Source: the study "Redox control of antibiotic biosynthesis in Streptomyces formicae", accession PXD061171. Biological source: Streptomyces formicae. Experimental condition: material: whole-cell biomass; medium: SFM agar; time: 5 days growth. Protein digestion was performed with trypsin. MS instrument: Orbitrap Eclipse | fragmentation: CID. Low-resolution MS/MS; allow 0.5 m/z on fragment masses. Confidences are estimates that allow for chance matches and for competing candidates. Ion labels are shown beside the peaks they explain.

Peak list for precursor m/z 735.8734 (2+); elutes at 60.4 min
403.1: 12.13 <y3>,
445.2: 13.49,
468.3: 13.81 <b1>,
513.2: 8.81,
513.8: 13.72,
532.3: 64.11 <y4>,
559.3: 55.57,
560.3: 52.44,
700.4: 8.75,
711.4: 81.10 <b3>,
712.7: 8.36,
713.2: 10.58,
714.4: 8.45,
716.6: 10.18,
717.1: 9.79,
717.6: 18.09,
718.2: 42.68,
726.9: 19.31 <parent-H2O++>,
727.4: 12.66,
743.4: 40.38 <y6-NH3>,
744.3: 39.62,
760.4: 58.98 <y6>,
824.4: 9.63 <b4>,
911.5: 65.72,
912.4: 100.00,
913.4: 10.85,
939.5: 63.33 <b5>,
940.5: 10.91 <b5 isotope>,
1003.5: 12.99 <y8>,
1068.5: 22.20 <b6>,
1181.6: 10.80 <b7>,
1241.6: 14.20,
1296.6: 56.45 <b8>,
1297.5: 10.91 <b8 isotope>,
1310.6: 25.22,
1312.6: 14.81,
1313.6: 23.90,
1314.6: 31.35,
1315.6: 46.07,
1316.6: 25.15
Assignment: (+304.21)-YQDIDEIDR (firm, 99%)
Mods: a TMTpro tag on the N-terminus | Elemental formula: C57[13C]7H100N14[15N]2O23 | Mass error: -0.0 ppm | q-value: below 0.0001 | Protein match: Uncharacterized protein (KY5_6372, A0A291QHV7) | Species: Streptomyces formicae | Residues whose order the peaks leave open: Q2-D3